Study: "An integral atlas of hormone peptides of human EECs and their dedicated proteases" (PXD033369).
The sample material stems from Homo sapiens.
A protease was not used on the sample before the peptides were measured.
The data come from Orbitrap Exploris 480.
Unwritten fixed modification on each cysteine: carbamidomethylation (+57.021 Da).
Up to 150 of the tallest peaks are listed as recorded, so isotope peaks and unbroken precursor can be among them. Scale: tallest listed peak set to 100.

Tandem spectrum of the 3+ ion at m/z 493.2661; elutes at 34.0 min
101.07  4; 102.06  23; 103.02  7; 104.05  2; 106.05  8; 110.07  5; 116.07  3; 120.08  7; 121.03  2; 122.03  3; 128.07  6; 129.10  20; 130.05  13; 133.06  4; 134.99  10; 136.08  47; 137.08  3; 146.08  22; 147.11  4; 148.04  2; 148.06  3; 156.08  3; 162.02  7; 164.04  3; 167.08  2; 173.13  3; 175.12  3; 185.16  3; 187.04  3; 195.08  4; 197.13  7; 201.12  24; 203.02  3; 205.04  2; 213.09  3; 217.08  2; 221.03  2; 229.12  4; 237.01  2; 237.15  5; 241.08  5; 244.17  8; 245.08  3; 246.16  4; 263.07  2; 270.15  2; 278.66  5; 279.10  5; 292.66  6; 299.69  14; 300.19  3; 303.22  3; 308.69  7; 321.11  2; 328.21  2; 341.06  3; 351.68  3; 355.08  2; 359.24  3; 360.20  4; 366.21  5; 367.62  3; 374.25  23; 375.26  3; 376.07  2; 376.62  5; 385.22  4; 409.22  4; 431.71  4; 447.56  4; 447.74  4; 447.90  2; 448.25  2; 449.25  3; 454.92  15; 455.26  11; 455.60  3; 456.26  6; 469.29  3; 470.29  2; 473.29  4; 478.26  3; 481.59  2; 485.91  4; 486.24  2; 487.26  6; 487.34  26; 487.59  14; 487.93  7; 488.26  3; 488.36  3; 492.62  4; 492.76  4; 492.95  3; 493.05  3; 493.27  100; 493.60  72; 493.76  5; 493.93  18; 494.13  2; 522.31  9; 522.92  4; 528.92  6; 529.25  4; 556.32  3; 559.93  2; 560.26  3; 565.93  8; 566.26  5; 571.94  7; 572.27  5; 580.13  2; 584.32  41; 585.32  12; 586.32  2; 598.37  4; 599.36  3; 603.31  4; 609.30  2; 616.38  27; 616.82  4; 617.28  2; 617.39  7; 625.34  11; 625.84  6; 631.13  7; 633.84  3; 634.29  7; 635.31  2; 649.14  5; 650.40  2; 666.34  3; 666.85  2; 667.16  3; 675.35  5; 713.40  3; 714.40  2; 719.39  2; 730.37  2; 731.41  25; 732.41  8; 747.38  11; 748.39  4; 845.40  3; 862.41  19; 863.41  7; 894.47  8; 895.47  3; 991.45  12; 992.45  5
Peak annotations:
101.07 imm Q
102.06 imm E
129.10 y1-H2O
136.08 imm Y
137.08 imm Y 13C
147.11 y1
201.12 a2
229.12 b2
244.17 y4 2+
279.10 YD internal
292.66 b5 2+
299.69 y5-H2O 2+
300.19 y5-H2O 2+ 13C
303.22 y2
308.69 y5 2+
366.21 y6 2+
374.25 y3
375.26 y3 13C
385.22 b3
431.71 b7 2+
447.74 y7 2+
454.92 y11 3+
455.26 y11 3+ 13C
469.29 IRAQ internal
487.26 parent-H2O 3+
487.34 y4
487.59 parent-NH3 3+
487.93 parent-NH3 3+ 13C
488.26 parent-NH3 3+ 13C2
556.32 a5
584.32 b5
585.32 b5 13C
586.32 b5 13C2
598.37 y5-H2O
616.38 y5
616.82 y10-NH3 2+
617.39 y5 13C
625.34 y10 2+
625.84 y10 2+ 13C
666.34 b11 2+
666.85 b11 2+ 13C
713.40 y6-H2O
714.40 y6-H2O 13C
731.41 y6
732.41 y6 13C
747.38 b6
748.39 b6 13C
862.41 b7
863.41 b7 13C
894.47 y7
895.47 y7 13C
991.45 b8
992.45 b8 13C
Proposed peptide: DIRAQYDELARK
Confidence in the match: 99%
Mods: none | Molecular formula: C63H104N20O21 | Calculated mass: 1476.7685 Da | Mass error: +5.4 ppm | Bonds covered: 10 of 11 | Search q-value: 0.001 | Protein: Keratin, type I cytoskeletal 18 (KRT18, P05783) | Location: 251-262 | Species: Homo sapiens | Precursor neutral mass: 1476.776 Da | Order not fixed by the main ion series: A4-Q5